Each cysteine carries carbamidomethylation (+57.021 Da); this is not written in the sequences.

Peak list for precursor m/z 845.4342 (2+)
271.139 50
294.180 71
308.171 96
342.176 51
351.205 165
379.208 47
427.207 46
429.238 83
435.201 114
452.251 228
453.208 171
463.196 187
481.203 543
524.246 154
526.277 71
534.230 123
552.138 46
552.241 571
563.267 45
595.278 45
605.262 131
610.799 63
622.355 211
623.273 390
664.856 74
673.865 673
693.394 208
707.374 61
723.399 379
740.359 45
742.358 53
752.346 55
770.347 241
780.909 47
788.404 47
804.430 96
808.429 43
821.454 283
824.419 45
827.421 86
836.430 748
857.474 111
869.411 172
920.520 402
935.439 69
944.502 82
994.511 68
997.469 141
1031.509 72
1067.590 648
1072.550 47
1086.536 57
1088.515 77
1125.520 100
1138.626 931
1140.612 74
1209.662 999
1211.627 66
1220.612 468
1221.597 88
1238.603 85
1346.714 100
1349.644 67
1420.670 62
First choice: EDVHAAFVQAGLTGFK (prob. 99%)
Chemical formula: C77H116N20O23
Precursor mass error: +1.0 ppm
Share of listed intensity explained: 86%
Bonds covered: 14 of 15
Protein: Immunity MXAN-0049 protein domain-containing protein (MXAN_0046, Q1DG94)
Protein positions: 185-200
Organism: Myxococcus xanthus
Stretches of unproven order: F15-K16
Ions assigned:
294.180	y2
308.171	internal-VHA
351.205	y3
379.208	internal-VHAA
427.207	internal-HAAF
452.251	y4
453.208	a4
463.196	b4-H2O
481.203	b4
524.246	a5
534.230	b5-H2O
552.241	b5
563.267	b11++
605.262	b6-H2O
610.799	b12-H2O++
622.355	y6
623.273	b6
664.856	y13-H2O++
673.865	y13++
693.394	y7
723.399	y14++
752.346	b7-H2O
770.347	b7
780.909	y15++
804.430	y8-NH3
821.454	y8
836.430	prec-H2O++
869.411	b8
920.520	y9
997.469	b9
1067.590	y10
1125.520	b11
1138.626	y11
1209.662	y12
1220.612	b12-H2O
1221.597	b12-NH3
1238.603	b12
1346.714	y13

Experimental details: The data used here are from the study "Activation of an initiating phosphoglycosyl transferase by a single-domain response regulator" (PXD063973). Sample origin: Myxococcus xanthus DK 1622. Experimental condition: strain: DK1622 background; material: cells. The proteins had been digested by trypsin. Mass spectrometer Orbitrap Exploris 480, fragmentation HCD.